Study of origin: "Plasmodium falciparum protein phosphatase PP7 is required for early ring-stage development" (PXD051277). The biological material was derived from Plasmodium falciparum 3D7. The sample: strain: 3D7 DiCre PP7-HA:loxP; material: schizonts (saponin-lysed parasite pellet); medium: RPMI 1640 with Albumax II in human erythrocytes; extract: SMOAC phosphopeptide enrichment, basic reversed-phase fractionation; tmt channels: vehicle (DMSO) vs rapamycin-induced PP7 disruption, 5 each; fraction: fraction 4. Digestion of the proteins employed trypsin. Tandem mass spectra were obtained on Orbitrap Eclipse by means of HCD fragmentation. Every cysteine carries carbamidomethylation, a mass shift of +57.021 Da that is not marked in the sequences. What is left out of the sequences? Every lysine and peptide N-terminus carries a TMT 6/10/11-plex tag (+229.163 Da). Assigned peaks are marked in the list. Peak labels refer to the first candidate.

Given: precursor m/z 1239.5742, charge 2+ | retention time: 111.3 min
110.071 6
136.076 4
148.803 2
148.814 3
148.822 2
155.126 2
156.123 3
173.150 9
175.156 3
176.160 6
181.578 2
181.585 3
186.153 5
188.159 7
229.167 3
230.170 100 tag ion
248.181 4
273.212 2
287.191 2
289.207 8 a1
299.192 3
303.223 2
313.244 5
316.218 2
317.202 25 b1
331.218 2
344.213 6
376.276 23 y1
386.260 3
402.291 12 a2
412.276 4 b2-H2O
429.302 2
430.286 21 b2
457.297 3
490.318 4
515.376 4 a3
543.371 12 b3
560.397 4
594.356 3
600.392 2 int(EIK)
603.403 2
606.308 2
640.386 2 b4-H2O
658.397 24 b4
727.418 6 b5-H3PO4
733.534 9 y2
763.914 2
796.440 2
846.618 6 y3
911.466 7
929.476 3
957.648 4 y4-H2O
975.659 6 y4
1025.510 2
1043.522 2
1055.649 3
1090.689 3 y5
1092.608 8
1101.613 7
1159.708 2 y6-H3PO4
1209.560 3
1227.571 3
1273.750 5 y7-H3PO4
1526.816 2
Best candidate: SLLDS(+79.97)S(+79.97)DNS(+79.97)DEIKK
Certainty: near certain
Mods: phosphorylation on S5, phosphorylation on S6 and phosphorylation on S9
Explained intensity: 64%
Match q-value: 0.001
Protein: Spindle assembly abnormal protein 4, putative (PF3D7_1458500, Q8IKP6)
Protein positions: 1025-1038
Species: Plasmodium falciparum
Measured neutral mass: 2477.134 Da
Stretches of unproven order: S5-S9